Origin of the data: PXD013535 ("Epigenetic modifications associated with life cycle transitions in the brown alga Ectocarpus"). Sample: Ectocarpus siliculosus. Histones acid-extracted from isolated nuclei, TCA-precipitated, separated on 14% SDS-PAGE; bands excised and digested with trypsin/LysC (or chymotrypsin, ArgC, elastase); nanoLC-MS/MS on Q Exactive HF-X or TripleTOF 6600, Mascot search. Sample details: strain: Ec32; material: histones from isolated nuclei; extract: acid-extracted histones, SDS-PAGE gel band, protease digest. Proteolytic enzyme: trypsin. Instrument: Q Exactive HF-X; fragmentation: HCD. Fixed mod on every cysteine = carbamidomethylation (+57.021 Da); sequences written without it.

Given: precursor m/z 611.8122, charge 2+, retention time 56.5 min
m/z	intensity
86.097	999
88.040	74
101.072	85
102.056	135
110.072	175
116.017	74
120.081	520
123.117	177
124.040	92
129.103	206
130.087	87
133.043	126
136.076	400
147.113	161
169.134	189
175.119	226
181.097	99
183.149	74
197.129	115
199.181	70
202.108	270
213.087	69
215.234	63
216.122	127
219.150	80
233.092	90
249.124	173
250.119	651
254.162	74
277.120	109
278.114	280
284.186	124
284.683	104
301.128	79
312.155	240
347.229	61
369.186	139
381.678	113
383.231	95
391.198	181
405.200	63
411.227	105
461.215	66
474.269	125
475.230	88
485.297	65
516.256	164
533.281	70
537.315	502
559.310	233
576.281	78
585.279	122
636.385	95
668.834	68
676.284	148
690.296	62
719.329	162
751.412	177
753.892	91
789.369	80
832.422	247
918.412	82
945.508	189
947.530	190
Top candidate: NYIICPDSLK
Certainty: 0.99
Runners-up: -
Mods: only the fixed ones
Bonds covered: 5 of 9
Species: Ectocarpus siliculosus
Observed mass: 1221.610 Da
Assigned peaks:
147.113	y1
347.229	y3
559.310	y5
832.422	y7
945.508	y8
278.114	b2
391.198	b3
129.103	y1-18
130.087	y1-17
250.119	a2
86.097	imm L/I
88.040	imm D
133.043	imm C(cam)
136.076	imm Y
Likely also present: FEPVDVPAPPR [z=2] - y1 175.119, b2 277.120, y5 537.315, y6 636.385, y7 751.412, y9 947.530